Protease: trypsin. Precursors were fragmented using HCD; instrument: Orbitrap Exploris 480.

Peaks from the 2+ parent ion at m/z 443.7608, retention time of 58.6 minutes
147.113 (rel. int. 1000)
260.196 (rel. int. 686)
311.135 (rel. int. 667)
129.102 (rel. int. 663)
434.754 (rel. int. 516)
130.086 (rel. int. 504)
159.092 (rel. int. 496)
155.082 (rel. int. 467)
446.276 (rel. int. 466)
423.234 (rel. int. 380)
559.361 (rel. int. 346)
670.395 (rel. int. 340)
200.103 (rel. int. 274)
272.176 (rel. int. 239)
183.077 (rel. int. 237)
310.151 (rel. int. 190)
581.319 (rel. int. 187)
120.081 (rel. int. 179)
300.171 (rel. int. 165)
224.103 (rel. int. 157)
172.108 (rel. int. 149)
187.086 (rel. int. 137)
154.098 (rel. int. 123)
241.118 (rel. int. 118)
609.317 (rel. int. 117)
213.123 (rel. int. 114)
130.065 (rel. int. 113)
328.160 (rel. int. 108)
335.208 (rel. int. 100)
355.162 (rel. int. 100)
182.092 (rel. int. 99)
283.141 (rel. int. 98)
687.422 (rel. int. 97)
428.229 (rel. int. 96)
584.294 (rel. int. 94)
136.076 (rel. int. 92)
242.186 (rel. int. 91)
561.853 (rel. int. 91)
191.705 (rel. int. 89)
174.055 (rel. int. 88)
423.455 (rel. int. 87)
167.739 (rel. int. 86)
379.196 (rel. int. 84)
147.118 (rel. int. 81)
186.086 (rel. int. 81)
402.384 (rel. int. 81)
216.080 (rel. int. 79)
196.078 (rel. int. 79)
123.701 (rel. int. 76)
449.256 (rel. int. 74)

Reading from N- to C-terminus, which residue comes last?
K, that is, lysine.

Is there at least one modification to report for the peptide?
Nope.

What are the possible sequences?
QAQLWLK 0.99

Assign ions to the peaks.
y1-H2O (129.102), y1-NH3 (130.086), y1 (147.113), immonium W (159.092), a2 (172.108), b2-H2O (182.092), b2-NH3 (183.077), b2 (200.103), y2-H2O (242.186), y2 (260.196), a3 (300.171), b3-H2O (310.151), b3-NH3 (311.135), b3 (328.160), b4-H2O (423.234), internal-QLW (428.229), prec-H2O²⁺ (434.754), y3 (446.276), y4 (559.361), b5-H2O (609.317), y5-NH3 (670.395), y5 (687.422)

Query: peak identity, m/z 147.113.
That's y1 at m/z 147.113, in other words the last residue (K), charge 1+.

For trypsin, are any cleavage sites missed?
No site was missed.

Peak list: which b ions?
b2 and b3.

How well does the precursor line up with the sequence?
That is an error of -0.2 ppm, since the calculated m/z is 443.7609.